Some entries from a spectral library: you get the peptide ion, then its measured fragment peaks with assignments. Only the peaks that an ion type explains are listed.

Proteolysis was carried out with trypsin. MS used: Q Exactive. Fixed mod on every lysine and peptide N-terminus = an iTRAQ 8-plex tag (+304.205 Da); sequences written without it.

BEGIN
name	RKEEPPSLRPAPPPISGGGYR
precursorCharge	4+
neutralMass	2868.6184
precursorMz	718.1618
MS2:
859.972 / 9999 y17²⁺
714.408 / 7165 precursor-NH3⁴⁺ 13C2
576.352 / 7114 b4²⁺
568.009 / 6023 b9³⁺
1168.610 / 5727 y12
714.155 / 5535 precursor-NH3⁴⁺ 13C
500.762 / 4550 y10²⁺
713.905 / 4550 precursor-NH3⁴⁺
903.479 / 3987 y9
136.076 / 3985 immonium Y
1000.518 / 3846 y10
175.119 / 3071 y1
624.374 / 3005 b11³⁺ 13C
806.413 / 2968 y8
688.743 / 2731 b13³⁺
843.001 / 2581 b9-NH3²⁺
596.278 / 2468 y6
656.391 / 2180 b12³⁺
158.092 / 2173 y1-NH3
511.829 / 2112 b3²⁺
624.037 / 2069 b11³⁺
927.043 / 1056 b11-NH3²⁺
112.087 / 998 immonium R-NH3
707.906 / 923 b7-H2O²⁺
461.312 / 920 b1
713.654 / 886 precursor-H2O⁴⁺
567.840 / 826 b4-NH3²⁺
825.817 / 769 b18³⁺
811.436 / 723 y16²⁺
721.095 / 716 b14³⁺
989.019 / 696 y19²⁺
END
Confidence: near certain